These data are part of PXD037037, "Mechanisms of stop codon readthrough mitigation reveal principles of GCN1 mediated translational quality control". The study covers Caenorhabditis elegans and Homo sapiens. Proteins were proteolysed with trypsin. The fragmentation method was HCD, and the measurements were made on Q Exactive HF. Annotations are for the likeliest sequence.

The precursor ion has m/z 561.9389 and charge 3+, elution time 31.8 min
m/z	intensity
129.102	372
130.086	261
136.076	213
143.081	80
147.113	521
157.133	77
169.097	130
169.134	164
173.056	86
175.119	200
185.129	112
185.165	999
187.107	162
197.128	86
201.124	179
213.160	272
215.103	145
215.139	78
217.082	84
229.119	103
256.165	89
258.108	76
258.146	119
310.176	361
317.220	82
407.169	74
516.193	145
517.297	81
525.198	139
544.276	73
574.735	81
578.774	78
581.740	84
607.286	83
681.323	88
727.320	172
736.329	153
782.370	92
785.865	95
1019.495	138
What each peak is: {"147.113": "y1 +K", "310.176": "y2 +Y", "1019.495": "y8", "578.774": "y9(2+) +H", "607.286": "y10(2+) +G", "736.329": "y12(2+) +EE", "785.865": "y13(2+) +V", "213.160": "b2 +LV", "129.102": "y1-18", "130.086": "y1-17", "727.320": "y12-18(2+)", "185.165": "a2", "201.124": "internal VE-28", "217.082": "internal SE", "229.119": "internal VE", "136.076": "immonium Y"}
Candidate: LVEEGHSEHDQIYK - 99%
Monoisotopic mass: 1682.7900 Da
Error: +2.9 ppm
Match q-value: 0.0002
Source protein: Spectrin alpha chain (spc-1, Q21408)
Residues: 232-245
Protein's organism: Caenorhabditis elegans
Precursor neutral mass: 1682.795 Da
Order not shown by the fragments: S7-I12